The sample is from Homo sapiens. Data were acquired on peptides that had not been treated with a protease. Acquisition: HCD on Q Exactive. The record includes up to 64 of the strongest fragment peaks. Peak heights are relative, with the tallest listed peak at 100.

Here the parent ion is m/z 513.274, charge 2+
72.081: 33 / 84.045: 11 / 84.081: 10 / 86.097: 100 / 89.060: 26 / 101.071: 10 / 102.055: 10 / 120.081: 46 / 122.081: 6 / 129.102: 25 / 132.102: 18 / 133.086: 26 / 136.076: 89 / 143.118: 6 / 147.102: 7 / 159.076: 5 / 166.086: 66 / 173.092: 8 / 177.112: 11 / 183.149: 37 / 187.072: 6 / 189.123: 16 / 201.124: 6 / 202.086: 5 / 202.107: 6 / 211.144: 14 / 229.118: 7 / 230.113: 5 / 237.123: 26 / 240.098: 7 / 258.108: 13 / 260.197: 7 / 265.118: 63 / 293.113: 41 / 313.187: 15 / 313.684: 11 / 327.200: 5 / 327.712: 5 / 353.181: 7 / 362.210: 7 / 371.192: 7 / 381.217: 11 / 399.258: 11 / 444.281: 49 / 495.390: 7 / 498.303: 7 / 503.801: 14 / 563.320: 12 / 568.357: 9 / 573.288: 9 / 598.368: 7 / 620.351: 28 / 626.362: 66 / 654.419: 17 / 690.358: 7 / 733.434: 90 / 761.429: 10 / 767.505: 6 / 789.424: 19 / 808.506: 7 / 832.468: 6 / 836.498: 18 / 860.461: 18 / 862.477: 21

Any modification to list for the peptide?
No reportable modification.

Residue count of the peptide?
It contains 9 residues.

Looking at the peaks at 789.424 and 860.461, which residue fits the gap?
It works out to 71.037, which fits alanine (A) (residue mass 71.037).

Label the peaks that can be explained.
166.086 [y1 +F], 237.123 [y2 +A], 620.351 [y6], 733.434 [y7 +L], 862.477 [y8 +E], 293.113 [b2 +YE], 690.358 [b6], 789.424 [b7 +V], 860.461 [b8 +A], 265.118 [a2], 761.429 [a7], 832.468 [a8], 72.081 [immonium V], 84.045 [immonium E-H2O], 86.097 [immonium L/I], 102.055 [immonium E], 120.081 [immonium F], 136.076 [immonium Y]

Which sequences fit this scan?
{"YELGRAVAF": "confident"}